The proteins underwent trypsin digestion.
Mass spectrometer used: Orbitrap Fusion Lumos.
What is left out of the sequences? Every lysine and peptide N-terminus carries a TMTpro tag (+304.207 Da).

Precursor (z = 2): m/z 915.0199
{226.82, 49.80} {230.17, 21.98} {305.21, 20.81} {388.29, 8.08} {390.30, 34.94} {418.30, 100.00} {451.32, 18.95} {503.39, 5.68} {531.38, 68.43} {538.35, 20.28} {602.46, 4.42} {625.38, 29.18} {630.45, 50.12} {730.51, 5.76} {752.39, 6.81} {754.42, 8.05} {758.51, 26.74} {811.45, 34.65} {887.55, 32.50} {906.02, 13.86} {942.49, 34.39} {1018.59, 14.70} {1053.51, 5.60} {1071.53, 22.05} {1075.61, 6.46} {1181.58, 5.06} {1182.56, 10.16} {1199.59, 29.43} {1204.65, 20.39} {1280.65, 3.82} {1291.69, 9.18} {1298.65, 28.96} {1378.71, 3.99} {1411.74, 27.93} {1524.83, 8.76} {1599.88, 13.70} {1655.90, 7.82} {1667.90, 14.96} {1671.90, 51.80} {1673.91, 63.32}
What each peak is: {"451.32": "y(1) +K", "538.35": "y(2) +S", "625.38": "y(3) +S", "754.42": "y(4) +E", "811.45": "y(5) +G", "942.49": "y(6) +M", "1071.53": "y(7) +E", "1199.59": "y(8) +Q", "1298.65": "y(9) +V", "1411.74": "y(10) +I", "418.30": "b(1) +I", "531.38": "b(2) +I", "630.45": "b(3) +V", "758.51": "b(4) +Q", "887.55": "b(5) +E", "1018.59": "b(6) +M", "1075.61": "b(7) +G", "1204.65": "b(8) +E", "1291.69": "b(9) +S", "1378.71": "b(10) +S", "1053.51": "y(7)-H2O", "1181.58": "y(8)-H2O", "1182.56": "y(8)-NH3", "1280.65": "y(9)-H2O", "390.30": "a(1)", "503.39": "a(2)", "602.46": "a(3)", "730.51": "a(4)", "906.02": "parent-H2O++", "305.21": "tag ion"}
Best candidate: IIVQEMGESSK
Estimated probability: 0.99
Modified residues: only the fixed ones
Molecular formula: C67[13C]14H139N15[15N]4O25S
Theoretical neutral mass: 1828.0261 Da
Mass error: -0.5 ppm
Intensity explained: 74%
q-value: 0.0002
Measured neutral mass: 1828.025 Da